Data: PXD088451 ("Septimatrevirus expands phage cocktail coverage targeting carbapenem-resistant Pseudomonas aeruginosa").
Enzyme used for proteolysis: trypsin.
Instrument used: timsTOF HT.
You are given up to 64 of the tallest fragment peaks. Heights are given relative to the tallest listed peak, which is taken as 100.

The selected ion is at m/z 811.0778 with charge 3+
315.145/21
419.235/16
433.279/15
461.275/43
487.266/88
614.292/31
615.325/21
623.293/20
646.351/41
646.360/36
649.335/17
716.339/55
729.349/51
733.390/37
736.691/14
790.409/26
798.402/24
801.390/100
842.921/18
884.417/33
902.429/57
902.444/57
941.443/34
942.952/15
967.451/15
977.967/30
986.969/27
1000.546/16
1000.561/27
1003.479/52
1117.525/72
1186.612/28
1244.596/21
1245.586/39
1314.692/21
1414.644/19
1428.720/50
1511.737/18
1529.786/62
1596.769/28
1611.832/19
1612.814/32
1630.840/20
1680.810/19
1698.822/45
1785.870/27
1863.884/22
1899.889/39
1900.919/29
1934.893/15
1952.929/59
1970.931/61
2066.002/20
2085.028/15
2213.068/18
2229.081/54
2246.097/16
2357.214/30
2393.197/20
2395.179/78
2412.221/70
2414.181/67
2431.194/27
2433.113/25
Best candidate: LAYIANSGPLWQNTTADQPGWK, 0.99
PTMs: none | Backbone bonds with an ion: 13 of 21 | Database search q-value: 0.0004 | From protein: Tail fiber protein (A0A6M4B7C7) | Neutral mass: 2430.212 Da | Cleavage: one end was not made by the enzyme | Stretches of unproven order: L1-I4, P9-L10, A16-D17, P19-K22
Assignments:
ion	m/z
internal WQ	315.15
a4	433.28
b4	461.28
y4	487.27
y11-H2O^2	614.29
y5	615.33
y11^2	623.29
b6	646.36
y12^2	716.34
b7	733.39
b8	790.41
y7	801.39
y8-H2O	884.42
y8	902.44
y17-H2O^2	941.44
b10	1000.55
y9	1003.48
y10	1117.53
b11	1186.61
y11	1245.59
b12	1314.69
y12-NH3	1414.64
b13	1428.72
b14-H2O	1511.74
b14	1529.79
b15-H2O	1612.81
b15	1630.84
y15-H2O	1680.81
y15	1698.82
y16	1785.87
y17	1899.89
y18-H2O	1952.93
y18	1970.93
y19-H2O	2066.00
y20-H2O	2229.08
precursor	2431.19